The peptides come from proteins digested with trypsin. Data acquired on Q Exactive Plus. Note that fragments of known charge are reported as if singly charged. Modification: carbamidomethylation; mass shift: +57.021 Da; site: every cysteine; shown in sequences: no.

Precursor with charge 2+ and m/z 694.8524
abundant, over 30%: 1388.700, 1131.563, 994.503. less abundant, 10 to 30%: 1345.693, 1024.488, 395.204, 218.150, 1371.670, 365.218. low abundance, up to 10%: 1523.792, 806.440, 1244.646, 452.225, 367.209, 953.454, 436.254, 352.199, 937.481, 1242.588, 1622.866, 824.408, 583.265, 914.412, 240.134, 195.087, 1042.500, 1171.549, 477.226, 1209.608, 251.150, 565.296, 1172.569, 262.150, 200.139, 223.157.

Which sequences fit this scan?
[+43.0058]-TLHGMLQEAFAK
Chance of being right: 0.85
Competing matches: anything else, probability 0.15

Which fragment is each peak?
int. HG = 195.087 | y2-H2O = 200.139 | y2 = 218.150 | int. LH-CO = 223.157 | b2-H2O = 240.134 | int. LH = 251.150 | y3 = 365.218 | a3 = 367.209 | b3 = 395.204 | y4 = 436.254 | b4 = 452.225 | b8^2 = 477.226 | y5 = 565.296 | b5 = 583.265 | y7 = 806.440 | b7 = 824.408 | y8 = 937.481 | b8 = 953.454 | y9 = 994.503 | b9 = 1024.488 | y10 = 1131.563 | b10 = 1171.549 | b11 = 1242.588 | y11 = 1244.646 | precursor = 1388.700

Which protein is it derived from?
Putative digeranylgeranylglycerophospholipid reductase (NVIE_012510, A0A060HFV5), residues 471 to 482.

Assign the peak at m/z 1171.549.
That peak, m/z 1171.549, is b10: the first 10 residues (TLHGMLQEAF), charge 1+.

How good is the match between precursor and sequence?
Theoretical m/z = 694.8532, thus error = -1.1 ppm.

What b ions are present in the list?
b3, b4, b5, b7, b8, b9, b10 and b11.